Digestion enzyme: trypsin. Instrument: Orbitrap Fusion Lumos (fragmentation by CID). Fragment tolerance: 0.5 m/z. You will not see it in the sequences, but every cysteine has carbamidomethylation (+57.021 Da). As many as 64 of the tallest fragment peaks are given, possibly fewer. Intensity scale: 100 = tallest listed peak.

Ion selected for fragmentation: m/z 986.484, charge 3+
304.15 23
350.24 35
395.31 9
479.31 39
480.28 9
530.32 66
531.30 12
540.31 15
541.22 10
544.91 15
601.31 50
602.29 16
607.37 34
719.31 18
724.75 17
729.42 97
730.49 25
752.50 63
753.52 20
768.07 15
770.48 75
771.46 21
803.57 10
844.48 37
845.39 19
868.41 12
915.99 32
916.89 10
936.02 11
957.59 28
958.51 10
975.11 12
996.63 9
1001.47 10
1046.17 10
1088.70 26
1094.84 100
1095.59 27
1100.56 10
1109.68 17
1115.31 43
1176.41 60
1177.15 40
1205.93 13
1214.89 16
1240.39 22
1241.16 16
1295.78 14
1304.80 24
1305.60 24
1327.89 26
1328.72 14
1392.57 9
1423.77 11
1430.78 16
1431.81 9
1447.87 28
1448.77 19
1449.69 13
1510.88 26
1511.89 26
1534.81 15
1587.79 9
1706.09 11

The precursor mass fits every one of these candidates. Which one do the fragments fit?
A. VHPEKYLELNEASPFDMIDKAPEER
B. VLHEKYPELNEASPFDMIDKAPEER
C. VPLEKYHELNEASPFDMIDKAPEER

The answer is B, VLHEKYPELNEASPFDMIDKAPEER. b and y ions matched: 25 for A, 31 for B and 26 for C.

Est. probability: 99%
Fragment annotation: y2 (304.15), b3 (350.24), b4 (479.31), b4 13C (480.28), y4 (530.32), y4 13C (531.30), y9++ (544.91), y5 (601.31), y5 13C (602.29), b5 (607.37), y6 (729.42), y6 13C (730.49), b6-H2O (752.50), b6-H2O 13C (753.52), y13++ (768.07), b6 (770.48), b6 13C (771.46), y14++ (803.57), y7 (844.48), y7 13C (845.39), y23+++ or y16-H2O++ (915.99), y8 (957.59), y8 13C (958.51), b8 (996.63), b17++ (1001.47), y18++ (1046.17), y9 (1088.70), y19++ (1094.84), b9 (1109.68), b19++ (1115.31), y20++ (1176.41), b21++ (1214.89), y21++ (1240.39), y22-H2O++ (1295.78), y22++ (1304.80), b23++ (1327.89), b24++ (1392.57), b12 (1423.77), y12 (1447.87), y12 13C (1448.77), b13 (1510.88), b13 13C (1511.89), y13 (1534.81), y14-H2O (1587.79)